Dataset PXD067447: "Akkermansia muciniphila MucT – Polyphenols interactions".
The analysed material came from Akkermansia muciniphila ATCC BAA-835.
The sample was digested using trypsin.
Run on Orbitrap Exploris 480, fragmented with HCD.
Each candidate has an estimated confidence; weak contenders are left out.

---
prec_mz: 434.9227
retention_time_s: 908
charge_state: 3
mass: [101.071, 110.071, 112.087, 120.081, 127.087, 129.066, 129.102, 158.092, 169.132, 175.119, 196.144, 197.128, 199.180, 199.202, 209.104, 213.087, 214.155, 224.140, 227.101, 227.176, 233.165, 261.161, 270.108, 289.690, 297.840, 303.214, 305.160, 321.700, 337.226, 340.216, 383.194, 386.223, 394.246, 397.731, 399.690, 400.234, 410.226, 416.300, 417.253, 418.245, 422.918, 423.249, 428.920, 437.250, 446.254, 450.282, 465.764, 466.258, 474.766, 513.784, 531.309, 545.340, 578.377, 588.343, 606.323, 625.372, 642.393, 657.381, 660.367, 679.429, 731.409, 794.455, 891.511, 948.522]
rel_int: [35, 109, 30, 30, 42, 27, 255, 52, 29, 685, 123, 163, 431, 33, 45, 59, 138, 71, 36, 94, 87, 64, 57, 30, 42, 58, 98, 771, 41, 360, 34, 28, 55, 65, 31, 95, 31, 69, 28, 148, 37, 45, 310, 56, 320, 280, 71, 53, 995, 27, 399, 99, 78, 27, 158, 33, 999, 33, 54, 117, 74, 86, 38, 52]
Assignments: y1 +R 175.12 | y2 +K 303.21 | y3 +F 450.28 | y4 +K 578.38 | y4 2+ 289.69 | y5 +T 679.43 | y5 2+ 340.22 | y6 +D 794.46 | y6 2+ 397.73 | y7 +P 891.51 | y7 2+ 446.25 | y8 +G 948.52 | y8 2+ 474.77 | y9 2+ +L 531.31 | y1-NH3 158.09 | y7-H2O 2+ 437.25 | y8-H2O 2+ 465.76 | y8-NH3 2+ 466.26 | b2-H2O 224.14 | b3-H2O 337.23 | b4-H2O 394.25 | b6-H2O 606.32 | a1 101.07 | a2 214.16 | precursor-H2O 3+ 428.92 | int(LL-CO) 199.18 | int(PD) 213.09 | int(LL) 227.18 | int(GPD) 270.11 | int(LGPD) 383.19 | R-NH3 immonium 112.09 | F immonium 120.08
Candidates, best first:
* QLLGPDTKFKR, confident
Chemical formula: C59H99N17O16
Calculated monoisotopic mass: 1301.7456 Da
Precursor mass error: +0.5 ppm
Matched intensity: 59%
Bonds covered: 9 of 10
Species: Akkermansia muciniphila
Measured neutral mass: 1301.746 Da
Order not shown by the fragments: Q1-L2